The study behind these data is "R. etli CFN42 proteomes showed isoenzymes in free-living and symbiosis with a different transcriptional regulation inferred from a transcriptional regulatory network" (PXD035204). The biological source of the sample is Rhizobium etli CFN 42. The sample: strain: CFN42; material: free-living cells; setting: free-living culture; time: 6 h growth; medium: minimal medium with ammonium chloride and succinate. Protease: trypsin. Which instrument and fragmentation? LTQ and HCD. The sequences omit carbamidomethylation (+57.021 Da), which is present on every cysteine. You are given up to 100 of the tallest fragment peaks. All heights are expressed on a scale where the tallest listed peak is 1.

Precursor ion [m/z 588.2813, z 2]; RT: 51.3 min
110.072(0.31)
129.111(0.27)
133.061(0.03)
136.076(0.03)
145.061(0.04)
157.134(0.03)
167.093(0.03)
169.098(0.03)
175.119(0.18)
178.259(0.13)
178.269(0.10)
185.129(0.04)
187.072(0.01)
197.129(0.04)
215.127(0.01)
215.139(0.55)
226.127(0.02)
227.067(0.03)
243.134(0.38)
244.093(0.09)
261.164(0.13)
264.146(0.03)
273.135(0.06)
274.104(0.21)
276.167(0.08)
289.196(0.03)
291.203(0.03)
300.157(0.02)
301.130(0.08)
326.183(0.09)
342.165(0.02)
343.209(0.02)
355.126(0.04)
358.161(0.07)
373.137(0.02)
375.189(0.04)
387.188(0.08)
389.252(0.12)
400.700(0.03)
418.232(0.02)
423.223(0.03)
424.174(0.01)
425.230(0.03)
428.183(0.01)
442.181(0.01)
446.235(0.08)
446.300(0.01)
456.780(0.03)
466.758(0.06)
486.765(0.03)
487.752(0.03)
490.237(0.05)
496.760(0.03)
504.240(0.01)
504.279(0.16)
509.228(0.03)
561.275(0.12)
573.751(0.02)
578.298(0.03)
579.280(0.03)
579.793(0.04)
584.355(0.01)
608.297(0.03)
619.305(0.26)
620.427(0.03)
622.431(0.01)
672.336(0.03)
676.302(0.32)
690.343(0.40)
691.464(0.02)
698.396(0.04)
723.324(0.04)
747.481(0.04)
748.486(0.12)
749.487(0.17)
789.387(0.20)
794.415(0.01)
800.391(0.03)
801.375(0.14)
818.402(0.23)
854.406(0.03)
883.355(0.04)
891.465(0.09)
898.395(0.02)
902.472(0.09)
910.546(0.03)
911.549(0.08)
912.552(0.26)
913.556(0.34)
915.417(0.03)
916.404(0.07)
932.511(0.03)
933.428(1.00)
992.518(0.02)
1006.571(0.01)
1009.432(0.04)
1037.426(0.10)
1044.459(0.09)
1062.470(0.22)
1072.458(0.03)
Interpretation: LEDQADDITR (confident, 99%)
Cleavages seen: 9 of 9
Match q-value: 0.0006
Source protein: Probable phosphate transporter (Pit) regulator protein (RHE_CH00947, Q2KBM8)
Protein positions: 52-61
Stretches of unproven order: none
Peaks accounted for:
  175.119 y1
  187.072 int. AD
  215.139 a2
  243.134 b2
  244.093 int. DQ
  276.167 y2
  355.126 int. EDQ-H2O
  358.161 b3
  373.137 int. EDQ
  389.252 y3
  400.700 y7-H2O++
  504.279 y4
  579.280 prec-H2O++
  619.305 y5
  672.336 y6-H2O
  690.343 y6
  800.391 y7-H2O
  801.375 y7-NH3
  818.402 y7
  915.417 y8-H2O
  916.404 y8-NH3
  933.428 y8
  1044.459 y9-H2O
  1062.470 y9